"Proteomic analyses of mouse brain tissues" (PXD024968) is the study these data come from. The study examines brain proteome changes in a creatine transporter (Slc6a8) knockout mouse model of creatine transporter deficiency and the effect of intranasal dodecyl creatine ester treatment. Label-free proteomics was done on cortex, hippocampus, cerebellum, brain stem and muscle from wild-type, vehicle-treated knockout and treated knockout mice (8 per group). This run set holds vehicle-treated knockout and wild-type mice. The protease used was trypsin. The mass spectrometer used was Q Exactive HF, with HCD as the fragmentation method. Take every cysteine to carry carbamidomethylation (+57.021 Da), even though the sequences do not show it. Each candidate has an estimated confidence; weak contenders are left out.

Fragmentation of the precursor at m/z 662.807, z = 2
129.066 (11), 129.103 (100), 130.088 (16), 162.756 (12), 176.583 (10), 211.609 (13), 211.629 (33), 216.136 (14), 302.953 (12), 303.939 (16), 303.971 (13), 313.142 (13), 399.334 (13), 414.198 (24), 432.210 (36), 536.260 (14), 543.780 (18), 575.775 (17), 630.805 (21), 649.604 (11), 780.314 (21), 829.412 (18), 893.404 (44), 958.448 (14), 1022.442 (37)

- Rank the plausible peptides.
    SSKELEDM(+15.99)NQK 0.99

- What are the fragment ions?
  y1-H2O+ = 129.103, y7+ = 893.404, y8+ = 1022.442, b4+ = 432.210, b4-H2O+ = 414.198, y6+ = 780.314, prec-CH4SO++ = 630.805, y9++ = 575.775, y1-NH3+ = 130.088, y8-CH4SO+ = 958.448, y4+ = 536.260

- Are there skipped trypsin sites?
  Yes, 1: after K3.

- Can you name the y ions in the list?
  y4, y6, y7, y8 and y9.

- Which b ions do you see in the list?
  b4.